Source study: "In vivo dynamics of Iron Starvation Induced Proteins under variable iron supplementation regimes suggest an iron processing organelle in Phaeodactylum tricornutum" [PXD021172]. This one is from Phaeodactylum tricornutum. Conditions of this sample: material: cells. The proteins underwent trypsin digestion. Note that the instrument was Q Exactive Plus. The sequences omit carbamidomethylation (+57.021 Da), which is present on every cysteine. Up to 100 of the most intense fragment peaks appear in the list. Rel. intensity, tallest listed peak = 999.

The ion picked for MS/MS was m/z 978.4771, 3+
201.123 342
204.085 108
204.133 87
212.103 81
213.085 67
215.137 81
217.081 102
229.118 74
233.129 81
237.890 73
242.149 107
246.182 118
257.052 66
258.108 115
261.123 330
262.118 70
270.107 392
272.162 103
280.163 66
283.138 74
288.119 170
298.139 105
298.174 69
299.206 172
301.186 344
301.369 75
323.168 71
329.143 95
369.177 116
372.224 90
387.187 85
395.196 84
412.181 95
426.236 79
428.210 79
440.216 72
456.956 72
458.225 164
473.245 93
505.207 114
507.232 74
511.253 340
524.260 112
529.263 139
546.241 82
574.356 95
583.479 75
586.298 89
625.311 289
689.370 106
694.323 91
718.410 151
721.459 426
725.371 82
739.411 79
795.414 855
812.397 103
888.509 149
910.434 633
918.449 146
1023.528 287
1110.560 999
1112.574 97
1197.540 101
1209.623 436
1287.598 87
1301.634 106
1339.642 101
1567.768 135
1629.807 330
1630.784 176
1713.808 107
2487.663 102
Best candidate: ADTVAAPYFNGIFNNEVSIDGLTWYR
Estimated confidence: 90%
Close rivals: none in contention
Modifications: none
Peak identities:
| m/z | ion |
|---|---|
| 1110.560 | y(9) |
| 795.414 | y(6) |
| 910.434 | y(7) |
| 1209.623 | y(10) |
| 270.107 | b(3)-H2O |
| 201.123 | internal-TV |
| 511.253 | b(6)-H2O |
| 261.123 | internal-PY |
| 625.311 | y(4) |
| 1023.528 | y(8) |
| 288.119 | b(3) |
| 458.225 | b(5) |
| 918.449 | b(9)-H2O |
| 529.263 | b(6) |
| 369.177 | b(4)-H2O |
| 505.207 | internal-FNNE |
| 524.260 | y(3) |
| 242.149 | internal-VAA |
| 1713.808 | y(14) |
| 272.162 | internal-TVA |
| 217.081 | internal-DT |
| 387.187 | b(4) |
| 215.137 | internal-LT |
| 233.129 | internal-PY-CO |
| 229.118 | internal-EV |
| 507.232 | y(3)-NH3 |
| 440.216 | b(5)-H2O |
| 262.118 | internal-FN |